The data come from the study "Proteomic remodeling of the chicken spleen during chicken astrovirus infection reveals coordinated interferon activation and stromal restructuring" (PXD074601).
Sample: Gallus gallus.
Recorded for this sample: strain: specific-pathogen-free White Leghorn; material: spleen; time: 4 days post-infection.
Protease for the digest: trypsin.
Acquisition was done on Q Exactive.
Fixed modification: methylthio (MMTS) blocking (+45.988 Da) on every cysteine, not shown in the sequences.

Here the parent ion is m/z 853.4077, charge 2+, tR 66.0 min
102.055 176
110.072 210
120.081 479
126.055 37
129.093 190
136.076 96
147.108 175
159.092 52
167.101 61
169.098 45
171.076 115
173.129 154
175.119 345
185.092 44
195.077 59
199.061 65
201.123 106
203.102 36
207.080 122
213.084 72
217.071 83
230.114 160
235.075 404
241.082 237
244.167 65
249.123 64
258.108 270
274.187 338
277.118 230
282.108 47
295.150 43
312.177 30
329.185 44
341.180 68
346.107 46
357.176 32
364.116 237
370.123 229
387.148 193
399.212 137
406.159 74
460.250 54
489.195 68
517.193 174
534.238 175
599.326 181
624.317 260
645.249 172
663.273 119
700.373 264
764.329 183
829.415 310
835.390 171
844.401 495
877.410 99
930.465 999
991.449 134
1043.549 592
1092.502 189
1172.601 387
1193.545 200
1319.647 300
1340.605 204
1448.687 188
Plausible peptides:
1. QEEFEITETTVSHR, firm, 99%
Precursor mass error: +3.1 ppm
Intensity explained: 63%
Backbone bonds with an ion: 11 of 13
Order not shown by the fragments: Q1-E2, T10-V11
Annotation:
| m/z | ion |
|---|---|
| 175.119 | y(1) |
| 312.177 | y(2) |
| 399.212 | y(3) |
| 599.326 | y(5) |
| 700.373 | y(6) |
| 829.415 | y(7) |
| 930.465 | y(8) |
| 1043.549 | y(9) |
| 1172.601 | y(10) |
| 1319.647 | y(11) |
| 1448.687 | y(12) |
| 258.108 | b(2) |
| 387.148 | b(3) |
| 295.150 | y(2)-NH3 |
| 241.082 | b(2)-NH3 |
| 370.123 | b(3)-NH3 |
| 517.193 | b(4)-NH3 |
| 645.249 | b(5)-H2O |
| 230.114 | a(2) |
| 844.401 | precursor-H2O 2+ |
| 173.129 | TV-CO internal |
| 185.092 | TT-H2O internal |
| 201.123 | TV internal |
| 203.102 | TT internal |
| 249.123 | EF-CO internal |
| 277.118 | EF internal |
| 406.159 | EEF internal |
| 102.055 | imm E |
| 110.072 | imm H |
| 120.081 | imm F |